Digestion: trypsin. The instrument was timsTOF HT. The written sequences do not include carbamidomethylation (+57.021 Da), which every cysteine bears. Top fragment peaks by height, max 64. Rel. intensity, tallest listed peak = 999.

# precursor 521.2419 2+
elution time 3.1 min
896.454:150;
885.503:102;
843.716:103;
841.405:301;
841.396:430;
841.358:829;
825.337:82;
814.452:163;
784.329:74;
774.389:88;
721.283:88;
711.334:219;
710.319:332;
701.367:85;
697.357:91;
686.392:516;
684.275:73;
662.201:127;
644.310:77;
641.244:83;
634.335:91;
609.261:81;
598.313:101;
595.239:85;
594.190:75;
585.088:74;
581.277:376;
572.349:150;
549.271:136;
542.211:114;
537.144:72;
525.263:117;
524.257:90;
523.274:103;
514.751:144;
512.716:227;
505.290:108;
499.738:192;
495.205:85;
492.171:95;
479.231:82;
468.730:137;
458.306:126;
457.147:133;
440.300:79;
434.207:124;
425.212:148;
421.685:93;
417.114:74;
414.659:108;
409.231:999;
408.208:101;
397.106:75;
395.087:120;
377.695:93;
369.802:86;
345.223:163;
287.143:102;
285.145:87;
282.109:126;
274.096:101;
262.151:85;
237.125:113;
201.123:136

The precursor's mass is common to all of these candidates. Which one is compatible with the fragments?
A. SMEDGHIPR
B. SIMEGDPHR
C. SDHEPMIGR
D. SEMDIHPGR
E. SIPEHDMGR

Candidate B. Matched b and y ions stand at 0 for A, 6 for B, 1 for C, 0 for D and 2 for E.

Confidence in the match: almost certain
Annotated peaks:
- b2, 201.123
- y3, 409.231
- y4, 524.257
- y5, 581.277
- y6, 710.319
- y7, 841.358